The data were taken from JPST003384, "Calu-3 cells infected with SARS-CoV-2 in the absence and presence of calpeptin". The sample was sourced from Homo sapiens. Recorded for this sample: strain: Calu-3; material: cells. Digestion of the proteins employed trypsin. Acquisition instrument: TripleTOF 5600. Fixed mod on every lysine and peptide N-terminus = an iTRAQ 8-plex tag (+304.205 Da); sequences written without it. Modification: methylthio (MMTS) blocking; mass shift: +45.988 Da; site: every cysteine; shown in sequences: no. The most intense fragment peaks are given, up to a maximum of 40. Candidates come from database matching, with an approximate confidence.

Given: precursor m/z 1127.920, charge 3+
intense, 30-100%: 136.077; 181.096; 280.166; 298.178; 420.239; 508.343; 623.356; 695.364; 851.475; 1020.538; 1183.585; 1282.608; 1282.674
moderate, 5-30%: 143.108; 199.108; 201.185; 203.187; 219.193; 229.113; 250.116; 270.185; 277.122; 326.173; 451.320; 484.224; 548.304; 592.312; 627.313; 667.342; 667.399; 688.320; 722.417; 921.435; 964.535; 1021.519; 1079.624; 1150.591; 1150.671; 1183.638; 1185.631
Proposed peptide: DQFPEVYVPTVFENYVADIEVDGK (prob. 0.90)
Modified residues: only the fixed ones
Molecular formula: C142[13C]14H233N33[15N]2O48
Calculated mass: 3380.7278 Da
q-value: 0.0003
Protein: Transforming protein RhoA (RHOA, P61586)
Position in protein: 28-51
Protein's organism: Homo sapiens
Order not fixed by the main ion series: P4-V6, P9-I19, E20-V21
Fragment annotation: 136.077 = Y immonium | 181.096 = int PT-H2O | 199.108 = int PT | 280.166 = int VPT-H2O | 298.178 = int VPT | 326.173 = int PEV | 420.239 = b1 | 451.320 = y1 | 508.343 = y2 | 548.304 = b2 | 623.356 = y3 | 695.364 = b3 | 851.475 = y5 | 1020.538 = b6 | 1183.585 = b7 | 1282.674 = b8